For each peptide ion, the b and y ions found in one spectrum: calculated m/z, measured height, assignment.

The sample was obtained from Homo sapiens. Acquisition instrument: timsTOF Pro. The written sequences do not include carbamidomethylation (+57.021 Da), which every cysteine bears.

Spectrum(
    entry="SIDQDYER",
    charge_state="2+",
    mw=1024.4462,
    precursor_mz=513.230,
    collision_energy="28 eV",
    msms=[
    (304.162, 288, "y(2)"),
    (316.150, 156, "b(3)"),
    (467.225, 349, "y(3)"),
    (559.236, 107, "b(5)"),
    (582.252, 246, "y(4)"),
    (710.310, 439, "y(5)"),
    (825.337, 999, "y(6)"),
    (938.421, 66, "y(7)")
]
)

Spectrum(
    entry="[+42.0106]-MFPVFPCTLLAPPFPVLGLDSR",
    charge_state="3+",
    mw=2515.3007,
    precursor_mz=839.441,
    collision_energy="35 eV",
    msms=[
    (418.180, 467, "b(3)"),
    (428.748, 790, "y(8) 2+"),
    (502.282, 548, "y(9) 2+"),
    (517.248, 370, "b(4)"),
    (599.335, 999, "y(11) 2+"),
    (660.367, 193, "y(6)"),
    (1100.610, 379, "y(10)")
]
)

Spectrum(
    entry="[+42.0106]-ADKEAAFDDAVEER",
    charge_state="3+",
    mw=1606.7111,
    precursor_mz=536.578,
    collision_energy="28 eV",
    msms=[
    (357.177, 101, "b(3)"),
    (433.204, 431, "y(3)"),
    (486.219, 282, "b(4)"),
    (532.273, 999, "y(4)"),
    (557.257, 471, "b(5)"),
    (603.310, 226, "y(5)"),
    (628.294, 399, "b(6)"),
    (718.337, 463, "y(6)"),
    (833.364, 222, "y(7)"),
    (890.389, 254, "b(8)"),
    (1005.416, 238, "b(9)"),
    (1076.453, 262, "b(10)")
]
)

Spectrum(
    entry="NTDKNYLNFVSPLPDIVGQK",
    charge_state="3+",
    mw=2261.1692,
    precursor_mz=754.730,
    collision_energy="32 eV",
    msms=[
    (275.171, 265, "y(2)"),
    (332.193, 254, "y(3)"),
    (431.261, 254, "y(4)"),
    (435.258, 745, "y(8) 2+"),
    (459.220, 481, "b(4)"),
    (482.230, 470, "b(8) 2+"),
    (483.785, 513, "y(9) 2+"),
    (527.301, 491, "y(10) 2+"),
    (544.345, 324, "y(5)"),
    (555.764, 697, "b(9) 2+"),
    (573.263, 254, "b(5)"),
    (605.299, 443, "b(10) 2+"),
    (648.815, 589, "b(11) 2+"),
    (659.372, 265, "y(6)"),
    (736.326, 340, "b(6)"),
    (753.883, 205, "b(13) 2+"),
    (756.425, 427, "y(7)"),
    (849.410, 432, "b(7)"),
    (869.509, 189, "y(8)"),
    (916.465, 286, "b(16) 2+"),
    (963.453, 999, "b(8)"),
    (966.533, 113, "y(17) 2+"),
    (966.562, 599, "y(9)"),
    (1053.594, 373, "y(10)"),
    (1110.521, 113, "b(9)"),
    (1152.662, 54, "y(11)")
]
)

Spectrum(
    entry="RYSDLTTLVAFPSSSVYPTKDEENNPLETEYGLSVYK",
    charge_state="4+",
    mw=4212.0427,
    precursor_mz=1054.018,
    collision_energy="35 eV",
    msms=[
    (310.176, 422, "y(2)"),
    (475.751, 772, "b(8) 2+"),
    (496.277, 616, "y(4)"),
    (522.231, 448, "b(4)"),
    (525.285, 513, "b(9) 2+"),
    (560.803, 707, "b(10) 2+"),
    (634.338, 474, "b(11) 2+"),
    (635.315, 422, "b(5)"),
    (666.382, 357, "y(6)"),
    (699.861, 772, "y(12) 2+"),
    (726.380, 376, "b(13) 2+"),
    (829.445, 493, "y(7)"),
    (837.410, 71, "b(7)"),
    (944.478, 999, "b(17) 2+"),
    (950.494, 357, "b(8)"),
    (958.488, 260, "y(8)"),
    (1049.563, 285, "b(9)"),
    (1059.536, 214, "y(9)"),
    (1120.600, 305, "b(10)"),
    (1165.089, 396, "b(21) 2+"),
    (1229.610, 298, "b(22) 2+"),
    (1267.668, 253, "b(11)"),
    (1473.698, 324, "y(26) 2+")
]
)

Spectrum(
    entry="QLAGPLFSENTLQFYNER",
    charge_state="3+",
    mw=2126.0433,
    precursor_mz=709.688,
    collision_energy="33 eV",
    msms=[
    (313.187, 726, "b(3)"),
    (370.208, 300, "b(4)"),
    (418.204, 440, "y(3)"),
    (428.701, 573, "y(6) 2+"),
    (467.261, 217, "b(5)"),
    (580.345, 461, "b(6)"),
    (581.268, 384, "y(4)"),
    (727.414, 259, "b(7)"),
    (728.336, 657, "y(5)"),
    (814.446, 140, "b(8)"),
    (856.395, 999, "y(6)"),
    (879.428, 440, "y(14) 2+"),
    (943.488, 328, "b(9)"),
    (969.479, 552, "y(7)"),
    (1070.526, 342, "y(8)"),
    (1158.579, 147, "b(11)"),
    (1400.644, 307, "y(11)")
]
)

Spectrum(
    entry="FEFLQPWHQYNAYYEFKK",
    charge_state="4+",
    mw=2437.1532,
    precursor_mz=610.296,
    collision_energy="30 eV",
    msms=[
    (277.118, 999, "b(2)"),
    (422.276, 415, "y(3)"),
    (424.187, 519, "b(3)"),
    (537.271, 688, "b(4)"),
    (665.329, 490, "b(5)"),
    (714.382, 669, "y(5)"),
    (838.896, 631, "y(12) 2+"),
    (877.445, 659, "y(6)"),
    (887.423, 839, "y(13) 2+"),
    (944.428, 669, "b(14) 2+"),
    (1062.526, 613, "y(8)")
]
)

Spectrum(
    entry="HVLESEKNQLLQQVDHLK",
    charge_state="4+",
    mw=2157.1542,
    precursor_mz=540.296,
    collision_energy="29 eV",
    msms=[
    (237.135, 387, "b(2)"),
    (240.134, 434, "b(4) 2+"),
    (350.219, 325, "b(3)"),
    (397.256, 736, "y(3)"),
    (469.241, 782, "b(8) 2+"),
    (479.261, 999, "b(4)"),
    (512.283, 558, "y(4)"),
    (533.270, 867, "b(9) 2+"),
    (566.293, 713, "b(5)"),
    (589.812, 782, "b(10) 2+"),
    (611.351, 674, "y(5)"),
    (646.354, 364, "b(11) 2+"),
    (695.336, 821, "b(6)"),
    (739.410, 705, "y(6)"),
    (823.431, 387, "b(7)"),
    (867.468, 465, "y(7)"),
    (937.474, 256, "b(8)"),
    (980.552, 480, "y(8)"),
    (1006.532, 372, "b(17) 2+")
]
)

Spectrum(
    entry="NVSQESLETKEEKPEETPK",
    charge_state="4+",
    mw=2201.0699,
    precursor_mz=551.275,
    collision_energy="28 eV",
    msms=[
    (244.166, 643, "y(2)"),
    (345.213, 618, "y(3)"),
    (350.679, 999, "y(6) 2+"),
    (429.209, 756, "b(4)"),
    (479.248, 62, "y(8) 2+"),
    (607.817, 331, "y(10) 2+"),
    (658.341, 537, "y(11) 2+"),
    (700.351, 824, "y(6)"),
    (722.862, 443, "y(12) 2+"),
    (779.404, 293, "y(13) 2+"),
    (800.397, 300, "b(14) 2+"),
    (822.920, 462, "y(14) 2+"),
    (828.446, 187, "y(7)"),
    (887.411, 293, "b(8)"),
    (887.441, 518, "y(15) 2+"),
    (929.439, 450, "b(16) 2+"),
    (951.471, 437, "y(16) 2+"),
    (994.987, 575, "y(17) 2+"),
    (1086.531, 319, "y(9)")
]
)